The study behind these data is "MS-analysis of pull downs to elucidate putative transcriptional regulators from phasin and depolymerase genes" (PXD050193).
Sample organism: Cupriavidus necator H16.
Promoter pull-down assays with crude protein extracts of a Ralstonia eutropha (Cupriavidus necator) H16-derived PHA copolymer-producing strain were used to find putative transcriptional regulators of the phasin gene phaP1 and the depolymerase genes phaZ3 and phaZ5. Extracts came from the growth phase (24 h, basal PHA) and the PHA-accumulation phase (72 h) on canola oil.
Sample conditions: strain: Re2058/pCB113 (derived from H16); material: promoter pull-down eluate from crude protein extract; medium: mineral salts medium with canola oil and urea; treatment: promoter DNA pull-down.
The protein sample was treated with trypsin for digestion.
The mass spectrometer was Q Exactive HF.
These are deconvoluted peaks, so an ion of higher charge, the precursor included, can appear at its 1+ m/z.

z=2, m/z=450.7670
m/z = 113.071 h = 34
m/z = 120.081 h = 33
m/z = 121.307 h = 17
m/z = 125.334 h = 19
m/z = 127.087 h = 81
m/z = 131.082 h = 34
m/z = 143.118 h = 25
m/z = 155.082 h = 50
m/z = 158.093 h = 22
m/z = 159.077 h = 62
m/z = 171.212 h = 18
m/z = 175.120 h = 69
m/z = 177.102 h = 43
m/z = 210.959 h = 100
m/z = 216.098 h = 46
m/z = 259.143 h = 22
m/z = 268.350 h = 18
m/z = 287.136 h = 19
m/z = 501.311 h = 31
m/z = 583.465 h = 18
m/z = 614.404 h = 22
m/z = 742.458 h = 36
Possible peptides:
* TGGAINLVR	0.99
Theoretical neutral mass: 899.5189 Da; Intensity explained: 42%; Species: Cupriavidus necator
Assignments:
175.120 → y1
501.311 → y4
614.404 → y5
742.458 → y7
159.077 → b2
216.098 → b3
287.136 → b4
158.093 → y1-NH3
131.082 → a2